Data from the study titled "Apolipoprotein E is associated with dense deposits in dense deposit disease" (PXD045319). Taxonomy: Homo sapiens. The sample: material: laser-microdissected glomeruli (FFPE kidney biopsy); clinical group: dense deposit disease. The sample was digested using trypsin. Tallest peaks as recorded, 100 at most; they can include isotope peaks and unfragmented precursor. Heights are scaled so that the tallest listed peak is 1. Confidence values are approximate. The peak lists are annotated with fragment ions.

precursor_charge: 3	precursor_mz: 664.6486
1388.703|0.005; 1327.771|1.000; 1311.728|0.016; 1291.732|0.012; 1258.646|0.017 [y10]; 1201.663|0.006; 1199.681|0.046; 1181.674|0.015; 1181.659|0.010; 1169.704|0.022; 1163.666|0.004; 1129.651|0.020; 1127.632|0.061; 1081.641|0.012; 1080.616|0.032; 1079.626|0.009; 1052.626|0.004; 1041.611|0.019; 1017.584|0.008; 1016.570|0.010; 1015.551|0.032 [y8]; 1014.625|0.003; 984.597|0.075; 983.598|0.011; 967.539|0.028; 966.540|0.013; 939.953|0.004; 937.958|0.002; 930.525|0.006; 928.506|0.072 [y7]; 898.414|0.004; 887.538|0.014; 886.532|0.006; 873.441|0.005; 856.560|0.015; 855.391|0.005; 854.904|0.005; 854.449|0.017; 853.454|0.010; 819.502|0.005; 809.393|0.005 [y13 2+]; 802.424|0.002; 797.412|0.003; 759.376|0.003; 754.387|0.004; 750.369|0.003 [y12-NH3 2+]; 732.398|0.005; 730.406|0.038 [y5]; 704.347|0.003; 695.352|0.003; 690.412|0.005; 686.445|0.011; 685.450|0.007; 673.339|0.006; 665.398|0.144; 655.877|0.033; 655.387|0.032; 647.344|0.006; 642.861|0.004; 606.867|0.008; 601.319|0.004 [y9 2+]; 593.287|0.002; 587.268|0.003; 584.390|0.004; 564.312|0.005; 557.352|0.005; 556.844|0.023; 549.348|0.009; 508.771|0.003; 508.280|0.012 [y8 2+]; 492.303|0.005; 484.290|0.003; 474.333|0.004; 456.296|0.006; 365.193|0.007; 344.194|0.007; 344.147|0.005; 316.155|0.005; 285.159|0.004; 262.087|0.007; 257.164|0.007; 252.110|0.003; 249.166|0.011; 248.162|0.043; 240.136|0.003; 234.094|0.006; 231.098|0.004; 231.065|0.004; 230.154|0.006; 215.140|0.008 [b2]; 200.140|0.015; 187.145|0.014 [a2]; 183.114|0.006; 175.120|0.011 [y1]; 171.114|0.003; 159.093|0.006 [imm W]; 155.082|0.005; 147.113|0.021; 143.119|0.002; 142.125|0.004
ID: ITC(cam)TEEGWSPTPK(cam)C(cam)LR - 40%
Precursor neutral mass: 1990.924 Da